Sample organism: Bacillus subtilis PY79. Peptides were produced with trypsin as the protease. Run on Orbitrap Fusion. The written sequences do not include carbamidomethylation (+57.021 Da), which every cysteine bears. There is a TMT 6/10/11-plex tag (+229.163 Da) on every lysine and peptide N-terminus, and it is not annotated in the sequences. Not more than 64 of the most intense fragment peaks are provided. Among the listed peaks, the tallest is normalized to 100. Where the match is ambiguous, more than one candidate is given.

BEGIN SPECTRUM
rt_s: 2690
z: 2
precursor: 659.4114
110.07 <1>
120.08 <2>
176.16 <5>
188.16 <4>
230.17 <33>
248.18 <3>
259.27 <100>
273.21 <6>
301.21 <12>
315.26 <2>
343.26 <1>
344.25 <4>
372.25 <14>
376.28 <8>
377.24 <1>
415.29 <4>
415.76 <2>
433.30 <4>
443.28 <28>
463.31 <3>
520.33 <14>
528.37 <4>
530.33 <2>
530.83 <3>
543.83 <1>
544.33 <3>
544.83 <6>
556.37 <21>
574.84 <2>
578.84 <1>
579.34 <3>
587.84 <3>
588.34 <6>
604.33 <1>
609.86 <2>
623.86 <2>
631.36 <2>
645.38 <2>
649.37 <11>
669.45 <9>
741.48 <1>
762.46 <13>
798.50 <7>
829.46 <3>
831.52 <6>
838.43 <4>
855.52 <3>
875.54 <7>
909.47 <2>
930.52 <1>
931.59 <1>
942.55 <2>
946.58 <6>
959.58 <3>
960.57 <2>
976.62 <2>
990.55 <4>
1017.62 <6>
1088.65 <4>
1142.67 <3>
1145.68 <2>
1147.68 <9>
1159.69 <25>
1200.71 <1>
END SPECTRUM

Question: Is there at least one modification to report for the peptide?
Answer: Modifications to report: none.

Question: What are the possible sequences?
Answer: AAAIIEGSK
Assignment confidence: very strong
Competing matches: none

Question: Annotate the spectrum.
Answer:
230.17 tag ion
273.21 a(1)
301.21 b(1)
344.25 a(2)
372.25 b(2)
376.28 y(1)
415.29 a(3)
443.28 b(3)
463.31 y(2)
520.33 y(3)
528.37 a(4)
556.37 b(4)
631.36 y(4)-H2O
649.37 y(4)
669.45 b(5)
762.46 y(5)
798.50 b(6)
855.52 b(7)
875.54 y(6)
942.55 b(8)
946.58 y(7)
1017.62 y(8)

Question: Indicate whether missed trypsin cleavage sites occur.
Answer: Count: 0.

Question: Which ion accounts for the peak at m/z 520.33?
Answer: m/z 520.33 is identified as y(3), representing the last 3 residues (GSK), charge 1+.

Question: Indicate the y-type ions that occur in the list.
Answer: y1, y2, y3, y4, y5, y6, y7 and y8.